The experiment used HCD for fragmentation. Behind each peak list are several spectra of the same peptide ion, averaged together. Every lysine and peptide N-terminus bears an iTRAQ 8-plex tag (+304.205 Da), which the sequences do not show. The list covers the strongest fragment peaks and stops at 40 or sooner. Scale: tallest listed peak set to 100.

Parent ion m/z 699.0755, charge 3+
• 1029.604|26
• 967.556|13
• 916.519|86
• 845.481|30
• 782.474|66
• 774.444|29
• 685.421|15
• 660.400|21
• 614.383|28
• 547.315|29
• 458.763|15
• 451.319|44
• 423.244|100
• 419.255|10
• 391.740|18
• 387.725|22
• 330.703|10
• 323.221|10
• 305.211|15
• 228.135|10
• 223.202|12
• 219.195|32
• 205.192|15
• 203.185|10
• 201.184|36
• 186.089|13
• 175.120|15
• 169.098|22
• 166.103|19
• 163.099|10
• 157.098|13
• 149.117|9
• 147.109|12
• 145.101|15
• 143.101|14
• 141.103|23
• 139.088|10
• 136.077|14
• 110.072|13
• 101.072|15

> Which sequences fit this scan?
NGALNAAIVGQPAYK
Conf.: 0.99

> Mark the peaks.
101.072 -> immonium Q, 136.077 -> immonium Y, 141.103 -> int. PA-CO, 157.098 -> int. VG, 169.098 -> int. PA, 186.089 -> int. NA, 228.135 -> int. LN, 305.211 -> intact tag, 391.740 -> y4++, 419.255 -> b1, 451.319 -> y1, 547.315 -> b3, 614.383 -> y2, 660.400 -> b4, 685.421 -> y3, 774.444 -> b5, 782.474 -> y4, 845.481 -> b6, 916.519 -> b7, 967.556 -> y6, 1029.604 -> b8

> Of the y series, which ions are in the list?
y1, y2, y3, y4 and y6.